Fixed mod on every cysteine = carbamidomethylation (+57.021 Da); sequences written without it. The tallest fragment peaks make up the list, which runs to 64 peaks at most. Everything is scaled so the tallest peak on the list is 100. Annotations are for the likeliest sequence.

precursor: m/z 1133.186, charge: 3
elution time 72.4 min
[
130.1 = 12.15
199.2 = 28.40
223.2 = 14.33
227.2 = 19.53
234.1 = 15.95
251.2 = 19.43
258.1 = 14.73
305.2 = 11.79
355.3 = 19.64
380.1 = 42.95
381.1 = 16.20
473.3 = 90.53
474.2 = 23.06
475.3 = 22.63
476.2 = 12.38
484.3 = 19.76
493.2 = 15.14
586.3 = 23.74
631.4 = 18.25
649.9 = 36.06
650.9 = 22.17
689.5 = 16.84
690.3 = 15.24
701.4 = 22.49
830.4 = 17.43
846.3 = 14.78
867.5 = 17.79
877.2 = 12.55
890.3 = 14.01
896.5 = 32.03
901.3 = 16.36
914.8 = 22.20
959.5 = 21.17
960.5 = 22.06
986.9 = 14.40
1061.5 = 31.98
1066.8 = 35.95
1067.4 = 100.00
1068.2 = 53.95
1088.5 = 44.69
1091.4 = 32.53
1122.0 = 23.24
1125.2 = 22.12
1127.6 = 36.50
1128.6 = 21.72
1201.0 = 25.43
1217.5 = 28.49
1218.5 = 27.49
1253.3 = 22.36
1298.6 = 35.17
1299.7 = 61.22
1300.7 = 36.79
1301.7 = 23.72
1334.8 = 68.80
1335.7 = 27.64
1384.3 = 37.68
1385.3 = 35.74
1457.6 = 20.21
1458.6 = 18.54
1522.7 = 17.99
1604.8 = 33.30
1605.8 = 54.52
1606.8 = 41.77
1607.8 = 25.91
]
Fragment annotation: 473.3 y5 | 1334.8 y23^2 | 1088.5 y10 | 1384.3 y24^2 | 1091.4 b18^2 | 1217.5 y11 | 199.2 a2 | 1218.5 y11+i | 586.3 y6 | 474.2 y5+i | 701.4 y7 | 1253.3 y22^2 | 960.5 y17^2 | 959.5 y9 | 1457.6 y25^2 | 484.3 b4 | 355.3 b3 | 227.2 b2 | 631.4 b5 | 830.4 y8 | 234.1 y2 | 890.3 y23^3 | 130.1 y1-17 | 305.2 y3
Proposed peptides:
1. LLQEFVYEREGNTEEDDLEEEEDLPAASK (confident)
Modifications: none; Molecular formula: C145H221N35O59; Calculated monoisotopic mass: 3396.5369 Da; Share of listed intensity explained: 37%; Bonds covered: 16 of 28; Source protein: Metabotropic glutamate receptor 1 (Grm1, P97772); Position in protein: 1113-1141; Protein's organism: Mus musculus

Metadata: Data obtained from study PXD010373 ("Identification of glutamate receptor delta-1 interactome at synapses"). Source species: Mus musculus. Sample conditions: strain: Swiss; material: brain synaptic membrane fraction; time: postnatal day 15; extract: immunoprecipitation, on-bead tryptic digest. The enzyme used for digestion was trypsin. For these measurements the instrument was Orbitrap Fusion Lumos and fragmentation was done by HCD. Expect fragment mass errors of up to 0.5 m/z.